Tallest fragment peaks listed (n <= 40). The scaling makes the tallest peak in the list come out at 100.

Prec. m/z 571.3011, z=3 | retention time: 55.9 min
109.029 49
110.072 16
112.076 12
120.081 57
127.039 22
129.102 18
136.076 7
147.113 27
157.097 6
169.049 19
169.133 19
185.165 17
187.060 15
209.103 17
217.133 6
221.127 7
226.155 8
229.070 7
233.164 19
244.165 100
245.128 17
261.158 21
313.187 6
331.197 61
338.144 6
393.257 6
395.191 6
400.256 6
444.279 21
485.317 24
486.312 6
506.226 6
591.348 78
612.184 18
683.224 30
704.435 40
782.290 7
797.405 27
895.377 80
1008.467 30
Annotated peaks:
147.11	y1
244.17	y2
331.20	y3
444.28	y4
591.35	y5
704.44	y6
895.38	b8
1008.47	b9
129.10	y1-H2O
226.16	y2-H2O
313.19	y3-H2O
157.10	y3-H2O^2
400.26	y7-H2O^2
185.17	a2
209.10	internal-AH
233.16	internal-LF-CO
261.16	internal-LF
338.14	internal-AHE
110.07	imm H
120.08	imm F
Rank 1: IVAHEDDDLLFLSPK
Confidence: very strong
Modifications: none
Theoretical neutral mass: 1710.8829 Da
Error: -0.8 ppm
Cleavages seen: 7 of 14
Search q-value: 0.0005
Observed mass: 1710.881 Da
Specificity: one end was not made by the enzyme

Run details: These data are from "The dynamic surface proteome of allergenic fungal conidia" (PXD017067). The study profiles surface-exposed and secreted proteins of allergenic fungal conidia by trypsin shaving, comparing the Aspergillus fumigatus surface proteome across growth temperatures and germination stages, and extends the comparison to Alternaria alternata, Penicillium rubens and Cladosporium herbarum. Protein digestion was performed with trypsin. The measurements were made on Q Exactive.